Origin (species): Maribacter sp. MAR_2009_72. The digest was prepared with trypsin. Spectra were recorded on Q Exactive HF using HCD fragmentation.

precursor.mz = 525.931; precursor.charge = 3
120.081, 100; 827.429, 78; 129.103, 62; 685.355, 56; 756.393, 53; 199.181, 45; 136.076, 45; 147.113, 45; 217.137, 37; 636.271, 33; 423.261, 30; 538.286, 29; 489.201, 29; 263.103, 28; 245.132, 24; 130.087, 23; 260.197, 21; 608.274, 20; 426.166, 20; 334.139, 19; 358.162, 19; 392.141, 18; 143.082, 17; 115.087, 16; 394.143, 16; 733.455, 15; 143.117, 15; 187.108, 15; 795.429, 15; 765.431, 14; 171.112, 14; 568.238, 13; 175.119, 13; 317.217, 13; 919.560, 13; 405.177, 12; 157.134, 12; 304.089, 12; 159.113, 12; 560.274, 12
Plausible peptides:
  MLEDFIAAFDYLK (confident)
Elemental formula: C75H110N14O21S
Monoisotopic mass: 1574.7691 Da
Backbone bonds with an ion: 10 of 12
Precursor neutral mass: 1574.771 Da
Identified fragments:
120.081, 100 [imm. F]; 827.429, 78 [y(7)+]; 129.103, 62 [y(1)-H2O+]; 685.355, 56 [y(5)+]; 756.393, 53 [y(6)+]; 199.181, 45 [n/a]; 136.076, 45 [imm. Y]; 147.113, 45 [y(1)+]; 217.137, 37 [a(2)+]; 636.271, 33 [b(5)+]; 423.261, 30 [y(3)+]; 538.286, 29 [y(4)+]; 489.201, 29 [b(4)+]; 263.103, 28 [int(DF)]; 245.132, 24 [b(2)+]; 130.087, 23 [y(1)-NH3+]; 260.197, 21 [y(2)+]; 608.274, 20 [a(5)+]; 426.166, 20 [int(FDY)]; 334.139, 19 [int(AFD)]; 358.162, 19 [int(LED)]; 392.141, 18 [n/a]; 143.082, 17 [int(AA)]; 115.087, 16 [int(AA-CO)]; 394.143, 16 [n/a]; 733.455, 15 [n/a]; 143.117, 15 [n/a]; 187.108, 15 [n/a]; 795.429, 15 [n/a]; 765.431, 14 [n/a]; 171.112, 14 [n/a]; 568.238, 13 [n/a]; 175.119, 13 [n/a]; 317.217, 13 [n/a]; 919.560, 13 [n/a]; 405.177, 12 [int(AAFD)]; 157.134, 12 [n/a]; 304.089, 12 [n/a]; 159.113, 12 [n/a]; 560.274, 12 [n/a]